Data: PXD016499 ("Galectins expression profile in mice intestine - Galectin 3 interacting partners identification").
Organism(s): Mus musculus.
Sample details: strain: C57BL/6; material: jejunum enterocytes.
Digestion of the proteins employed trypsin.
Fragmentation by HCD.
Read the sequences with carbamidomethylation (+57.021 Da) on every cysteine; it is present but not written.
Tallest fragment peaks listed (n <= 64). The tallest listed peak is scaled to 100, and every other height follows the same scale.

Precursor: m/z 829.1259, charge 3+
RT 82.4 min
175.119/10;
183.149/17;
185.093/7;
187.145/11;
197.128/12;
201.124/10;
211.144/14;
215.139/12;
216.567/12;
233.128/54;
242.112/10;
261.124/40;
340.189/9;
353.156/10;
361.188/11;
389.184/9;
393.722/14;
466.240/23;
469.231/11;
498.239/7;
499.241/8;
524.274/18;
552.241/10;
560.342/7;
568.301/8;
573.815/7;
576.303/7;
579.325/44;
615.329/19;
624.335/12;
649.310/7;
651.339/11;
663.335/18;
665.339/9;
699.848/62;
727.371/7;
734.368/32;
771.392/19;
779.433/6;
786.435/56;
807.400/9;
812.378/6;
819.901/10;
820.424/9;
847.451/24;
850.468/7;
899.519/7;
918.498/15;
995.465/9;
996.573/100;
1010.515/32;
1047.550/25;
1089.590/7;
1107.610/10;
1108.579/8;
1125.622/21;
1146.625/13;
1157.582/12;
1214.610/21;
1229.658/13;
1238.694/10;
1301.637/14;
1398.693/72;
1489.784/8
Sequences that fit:
1. SQHIIPLEEVTLEPLPETLQAK [confident, 99%]
PTMs: none
Calculated mass: 2484.3476 Da
Error: +3.3 ppm
Share of listed intensity explained: 49%
Bonds covered: 12 of 21
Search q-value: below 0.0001
Species: Mus musculus
Neutral mass: 2484.356 Da
Stretches of unproven order: S1-H3, P6-E8, P16-E17, T18-K22
Marked peaks:
183.149: int(IP-CO)
187.145: int(TL-CO)
197.128: int(TL-H2O)
201.124: y2-NH3
211.144: int(IP)
215.139: int(TL)
340.189: int(PLE)
353.156: b3
393.722: y7 2+
466.240: b4
469.231: int(PLEE)
524.274: b9 2+
560.342: y5
568.301: int(PLEEV)
573.815: b10 2+
579.325: b5
615.329: b11-H2O 2+
624.335: b11 2+
786.435: y7
850.468: b15 2+
899.519: y8
918.498: b8
996.573: y9
1047.550: b9
1107.610: y10-H2O
1108.579: y10-NH3
1125.622: y10
1146.625: b10
1229.658: b11-H2O
1238.694: y11
1489.784: b13